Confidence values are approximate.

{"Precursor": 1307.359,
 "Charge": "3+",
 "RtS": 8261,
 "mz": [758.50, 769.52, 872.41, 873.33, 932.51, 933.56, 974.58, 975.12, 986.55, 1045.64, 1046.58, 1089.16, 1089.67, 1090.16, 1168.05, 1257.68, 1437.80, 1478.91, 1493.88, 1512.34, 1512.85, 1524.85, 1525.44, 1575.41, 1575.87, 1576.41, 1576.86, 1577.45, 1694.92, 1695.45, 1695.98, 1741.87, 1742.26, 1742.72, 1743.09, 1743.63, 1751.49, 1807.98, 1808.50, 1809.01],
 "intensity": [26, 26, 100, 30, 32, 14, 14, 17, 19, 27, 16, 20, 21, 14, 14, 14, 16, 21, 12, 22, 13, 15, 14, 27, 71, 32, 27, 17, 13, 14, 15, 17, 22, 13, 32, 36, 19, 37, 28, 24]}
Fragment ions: 758.50 is y7, 932.51 is y9, 1045.64 is y10, 1089.16 is y17 2+, 1575.87 is y26 2+, 1694.92 is y28 2+, 1751.49 is y29 2+, 1168.05 is y29 3+, 769.52 is b4, 1743.09 is b13, 872.41 is b13 2+, 986.55 is b15 2+, 1437.80 is b20 2+, 974.58 is y15 2+ or y24-H2O 3+, 933.56 is y9 M+1, 1046.58 is y10 M+1
Call: [iTRAQ8plex]-IITHPN[Deamidated]FNGNTLDNDIMLIK[iTRAQ8plex]LSSPATLNSR picked at isotope +1
Estimated confidence: uncertain
Not ruled out: [iTRAQ8plex]-IITHPNFN[Deamidated]GN[Deamidated]TLDNDIMLIK[iTRAQ8plex]LSSPATLNSR (outside chance); [iTRAQ8plex]-IITHPN[Deamidated]FN[Deamidated]GNTLDNDIMLIK[iTRAQ8plex]LSSPATLNSR (outside chance)

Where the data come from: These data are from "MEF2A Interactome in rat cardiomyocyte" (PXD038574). The biological source of the sample is Rattus norvegicus. Sample conditions: strain: Sprague Dawley; material: primary neonatal cardiomyocytes; treatment: anti-Flag immunoprecipitation; medium: DMEM/F12 with 10% fetal bovine serum; mixed conditions: 3 Flag-MEF2A transfected and 3 non-transfected control IPs. Enzymatic digestion was performed using trypsin. Spectra from Orbitrap Fusion, fragmentation method CID. Fragment masses are of low resolution, good to about 0.5 m/z.